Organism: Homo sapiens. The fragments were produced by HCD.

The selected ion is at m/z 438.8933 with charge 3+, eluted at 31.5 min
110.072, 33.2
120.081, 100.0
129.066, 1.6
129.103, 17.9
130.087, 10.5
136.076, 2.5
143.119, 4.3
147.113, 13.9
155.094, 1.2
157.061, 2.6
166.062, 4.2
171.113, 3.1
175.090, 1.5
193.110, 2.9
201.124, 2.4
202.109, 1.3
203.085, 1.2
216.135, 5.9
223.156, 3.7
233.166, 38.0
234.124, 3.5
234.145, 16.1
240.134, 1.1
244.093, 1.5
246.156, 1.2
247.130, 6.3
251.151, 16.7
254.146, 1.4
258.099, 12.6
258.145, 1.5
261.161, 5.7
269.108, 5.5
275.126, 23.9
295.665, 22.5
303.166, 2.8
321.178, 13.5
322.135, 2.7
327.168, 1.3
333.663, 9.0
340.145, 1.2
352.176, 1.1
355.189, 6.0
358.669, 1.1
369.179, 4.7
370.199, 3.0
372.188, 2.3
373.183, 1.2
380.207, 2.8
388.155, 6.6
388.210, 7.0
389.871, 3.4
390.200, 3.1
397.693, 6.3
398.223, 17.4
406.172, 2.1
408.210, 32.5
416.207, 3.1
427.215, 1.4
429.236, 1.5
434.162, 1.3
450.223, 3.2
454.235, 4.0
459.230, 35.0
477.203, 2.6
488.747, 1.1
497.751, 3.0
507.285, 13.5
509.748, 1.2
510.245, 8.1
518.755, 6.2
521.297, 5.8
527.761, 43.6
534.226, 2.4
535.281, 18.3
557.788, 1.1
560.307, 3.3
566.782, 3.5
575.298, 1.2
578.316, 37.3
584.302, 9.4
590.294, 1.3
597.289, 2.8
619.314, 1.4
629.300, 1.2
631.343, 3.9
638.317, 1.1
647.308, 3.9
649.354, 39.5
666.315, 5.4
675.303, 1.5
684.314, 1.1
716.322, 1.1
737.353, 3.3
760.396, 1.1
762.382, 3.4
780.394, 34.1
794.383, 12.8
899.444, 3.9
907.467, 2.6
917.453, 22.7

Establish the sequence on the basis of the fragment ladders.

Precursor at m/z 438.8933 and 3+, hence neutral mass 1313.658 Da.

Series: y; read from: C-terminus; start: water plus a proton (19.018):
y1 147.113: +128.095 = K
y2 234.145: +87.032 = S
y3 321.178: +87.033 = S
y4 408.210: +87.032 = S
y5 521.297: +113.087 = L/I
y6 578.316: +57.019 = G
y7 649.354: +71.038 = A
y8 780.394: +131.040 = M
y9 917.453: +137.059 = H
MH+ - last y ion: 397.21 = residues not identified by this step

We read the b series from the N-terminus, starting from a proton (1.007):
b2 261.161: +260.154 = a gap (could be F + L/I, in either order)
b3 398.223: +137.062 = H
b4 535.281: +137.058 = H
b5 666.315: +131.034 = M
b6 737.353: +71.038 = A
b7 794.383: +57.030 = G
b8 907.467: +113.084 = L/I

These steps get as far as <260.154>HHMAGLSSSK, leaving the gaps open. Each L may be isoleucine.

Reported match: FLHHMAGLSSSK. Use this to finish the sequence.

Gap 260.154 -> FL (260.152)
Its calculated mass is 1313.655 Da, and the precursor gives 1313.658.

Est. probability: 0.99
Ion assignments:
- 147.11: y(1)
- 234.15: y(2)
- 321.18: y(3)
- 408.21: y(4)
- 521.30: y(5)
- 578.32: y(6)
- 649.35: y(7)
- 780.39: y(8)
- 917.45: y(9)
- 459.23: y(9)++
- 527.76: y(10)++
- 352.18: y(10)+++
- 584.30: y(11)++
- 389.87: y(11)+++
- 261.16: b(2)
- 398.22: b(3)
- 535.28: b(4)
- 666.32: b(5)
- 333.66: b(5)++
- 737.35: b(6)
- 369.18: b(6)++
- 794.38: b(7)
- 397.69: b(7)++
- 907.47: b(8)
- 454.24: b(8)++
- 497.75: b(9)++
- 129.10: y(1)-H2O
- 130.09: y(1)-NH3
- 216.14: y(2)-H2O
- 303.17: y(3)-H2O
- 390.20: y(4)-H2O
- 560.31: y(6)-H2O
- 631.34: y(7)-H2O
- 762.38: y(8)-H2O
- 899.44: y(9)-H2O
- 450.22: y(9)-H2O++
- 518.76: y(10)-H2O++
- 575.30: y(11)-H2O++
- 380.21: b(3)-H2O
- 488.75: b(9)-H2O++
- 233.17: a(2)
- 507.29: a(4)
- 129.07: int(AG)
- 143.12: int(GL-CO)
- 171.11: int(GL)
- 175.09: int(MA-CO)
- 201.12: int(LS)
- 203.09: int(MA)
- 223.16: int(LH-CO)
- 240.13: int(GLS-H2O)
- 247.13: int(HH-CO)
- 251.15: int(LH)
- 258.15: int(GLS)
- 269.11: int(HM)
- 275.13: int(HH)
- 340.15: int(HMA)
- 388.21: int(LHH)
- 477.20: int(HHMA)
- 110.07: immonium H
- 120.08: immonium F